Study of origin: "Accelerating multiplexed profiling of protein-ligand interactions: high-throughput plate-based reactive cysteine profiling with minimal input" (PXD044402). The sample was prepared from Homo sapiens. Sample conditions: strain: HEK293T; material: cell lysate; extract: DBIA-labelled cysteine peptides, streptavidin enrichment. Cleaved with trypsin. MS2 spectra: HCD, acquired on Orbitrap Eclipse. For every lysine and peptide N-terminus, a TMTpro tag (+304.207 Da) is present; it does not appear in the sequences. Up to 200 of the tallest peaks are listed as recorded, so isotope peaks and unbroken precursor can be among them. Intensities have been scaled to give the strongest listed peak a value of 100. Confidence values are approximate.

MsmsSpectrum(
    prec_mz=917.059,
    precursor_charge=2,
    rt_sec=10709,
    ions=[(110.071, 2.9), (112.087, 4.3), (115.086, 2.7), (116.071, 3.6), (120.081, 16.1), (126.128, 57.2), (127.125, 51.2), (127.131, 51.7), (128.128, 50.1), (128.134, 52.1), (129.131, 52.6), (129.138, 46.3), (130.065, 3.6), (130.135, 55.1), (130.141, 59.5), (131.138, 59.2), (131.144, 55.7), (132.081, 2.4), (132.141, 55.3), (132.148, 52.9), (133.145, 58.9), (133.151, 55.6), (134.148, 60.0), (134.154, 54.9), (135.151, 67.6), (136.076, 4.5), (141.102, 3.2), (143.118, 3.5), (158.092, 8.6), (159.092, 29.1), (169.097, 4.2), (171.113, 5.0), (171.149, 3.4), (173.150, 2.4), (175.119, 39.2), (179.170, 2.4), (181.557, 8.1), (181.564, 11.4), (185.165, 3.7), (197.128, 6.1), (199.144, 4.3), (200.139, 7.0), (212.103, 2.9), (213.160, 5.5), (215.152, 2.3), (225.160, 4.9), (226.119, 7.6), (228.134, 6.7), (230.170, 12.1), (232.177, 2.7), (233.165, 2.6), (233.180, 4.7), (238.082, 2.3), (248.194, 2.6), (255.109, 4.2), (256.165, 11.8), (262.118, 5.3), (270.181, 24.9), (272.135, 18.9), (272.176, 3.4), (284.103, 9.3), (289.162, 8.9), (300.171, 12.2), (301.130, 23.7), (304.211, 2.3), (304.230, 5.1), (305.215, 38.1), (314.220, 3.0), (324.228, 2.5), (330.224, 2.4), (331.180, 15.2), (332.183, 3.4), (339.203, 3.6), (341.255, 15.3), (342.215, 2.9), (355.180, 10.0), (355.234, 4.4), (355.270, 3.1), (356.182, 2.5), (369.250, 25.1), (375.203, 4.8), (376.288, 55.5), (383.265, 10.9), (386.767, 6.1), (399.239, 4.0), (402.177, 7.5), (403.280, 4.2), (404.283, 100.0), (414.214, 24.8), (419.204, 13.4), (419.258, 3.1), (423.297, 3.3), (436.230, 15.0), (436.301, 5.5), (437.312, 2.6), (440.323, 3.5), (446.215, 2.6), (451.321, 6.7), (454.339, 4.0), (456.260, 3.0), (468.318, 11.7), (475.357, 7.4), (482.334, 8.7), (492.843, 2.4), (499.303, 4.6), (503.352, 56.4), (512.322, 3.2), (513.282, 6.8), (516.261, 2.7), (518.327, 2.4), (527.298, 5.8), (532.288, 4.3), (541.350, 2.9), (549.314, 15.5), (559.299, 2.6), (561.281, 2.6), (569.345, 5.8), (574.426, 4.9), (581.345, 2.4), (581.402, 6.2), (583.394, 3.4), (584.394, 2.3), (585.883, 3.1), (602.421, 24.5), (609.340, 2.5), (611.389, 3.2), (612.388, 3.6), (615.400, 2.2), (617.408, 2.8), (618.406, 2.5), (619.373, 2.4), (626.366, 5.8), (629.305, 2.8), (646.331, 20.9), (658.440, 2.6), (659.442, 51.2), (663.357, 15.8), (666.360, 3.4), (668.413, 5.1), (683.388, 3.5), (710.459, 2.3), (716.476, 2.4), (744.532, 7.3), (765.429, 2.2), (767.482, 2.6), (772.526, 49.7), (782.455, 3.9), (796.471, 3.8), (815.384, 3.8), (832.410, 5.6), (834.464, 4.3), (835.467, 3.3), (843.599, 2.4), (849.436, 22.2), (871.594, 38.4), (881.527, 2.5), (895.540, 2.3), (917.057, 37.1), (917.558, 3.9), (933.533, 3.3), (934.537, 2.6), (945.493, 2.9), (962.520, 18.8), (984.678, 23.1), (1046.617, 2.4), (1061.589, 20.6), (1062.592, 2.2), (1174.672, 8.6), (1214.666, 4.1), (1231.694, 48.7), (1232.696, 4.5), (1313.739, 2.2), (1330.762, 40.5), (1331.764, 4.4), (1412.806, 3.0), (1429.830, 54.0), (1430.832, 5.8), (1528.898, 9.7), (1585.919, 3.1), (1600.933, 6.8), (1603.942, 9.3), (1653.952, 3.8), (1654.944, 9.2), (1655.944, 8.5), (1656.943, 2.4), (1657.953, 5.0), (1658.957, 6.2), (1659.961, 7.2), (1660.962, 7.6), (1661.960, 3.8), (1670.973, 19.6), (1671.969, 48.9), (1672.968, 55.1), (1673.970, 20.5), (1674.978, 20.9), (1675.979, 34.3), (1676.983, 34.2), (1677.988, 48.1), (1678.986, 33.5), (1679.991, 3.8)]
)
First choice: VVVGIVLWNIFNR, near certain, 99%
PTMs: only the fixed ones | Calculated monoisotopic mass: 1832.0997 Da | Matched intensity: 73% | Bond coverage: 12 of 12 | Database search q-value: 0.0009 | Source protein: Apoptosis-inducing factor 1, mitochondrial (AIFM1, O95831) | Position in protein: 572-584 | Observed mass: 1832.103 Da
Interpreted peaks: 112.087 is R-NH3 immonium, 120.081 is F immonium, 126.128 is tag reporter, 127.125 is tag reporter, 127.131 is tag reporter, 128.128 is tag reporter, 128.134 is tag reporter, 129.131 is tag reporter, 129.138 is tag reporter, 130.135 is tag reporter, 130.141 is tag reporter, 131.138 is tag reporter, 131.144 is tag reporter, 132.141 is tag reporter, 132.148 is tag reporter, 133.145 is tag reporter, 133.151 is tag reporter, 134.148 is tag reporter, 134.154 is tag reporter, 135.151 is tag reporter, 143.118 is GI-CO internal, 158.092 is y1-NH3, 159.092 is W immonium, 171.113 is GI internal, 171.149 is VV-CO internal, 175.119 is y1, 185.165 is IV-CO internal, 199.144 is VV internal, 200.139 is NI-CO internal, 213.160 is IV internal, 228.134 is NI internal, 256.165 is VVG internal, 262.118 is FN internal, 270.181 is VGI internal, 272.135 is y2-NH3, 272.176 is LW-CO internal, 289.162 is y2, 300.171 is LW internal, 301.130 is WN internal, 305.215 is intact tag, 369.250 is VVGI internal, 375.203 is NIF internal, 376.288 is a1, 383.265 is GIVL internal, 399.239 is VLW internal, 404.283 is b1, 414.214 is LWN internal, 419.204 is y3-NH3, 436.230 is y3, 475.357 is a2, 503.352 is b2, 512.322 is IVLW internal, 513.282 is VLWN internal, 527.298 is LWNI internal, 532.288 is y4-NH3, 549.314 is y4, 561.281 is WNIF internal, 574.426 is a3, 602.421 is b3, 646.331 is y5-NH3, 659.442 is b4, 663.357 is y5, 744.532 is a5, 772.526 is b5, 832.410 is y6-NH3, 843.599 is a6, 849.436 is y6, 871.594 is b6, 917.057 is precursor^2, 917.558 is precursor^2 isotope, 945.493 is y7-NH3, 962.520 is y7, 984.678 is b7, 1061.589 is y8, 1062.592 is y8 isotope, 1174.672 is y9, 1214.666 is y10-NH3, 1231.694 is y10, 1232.696 is y10 isotope, 1313.739 is y11-NH3, 1330.762 is y11, 1331.764 is y11 isotope, 1412.806 is y12-NH3, 1429.830 is y12, 1430.832 is y12 isotope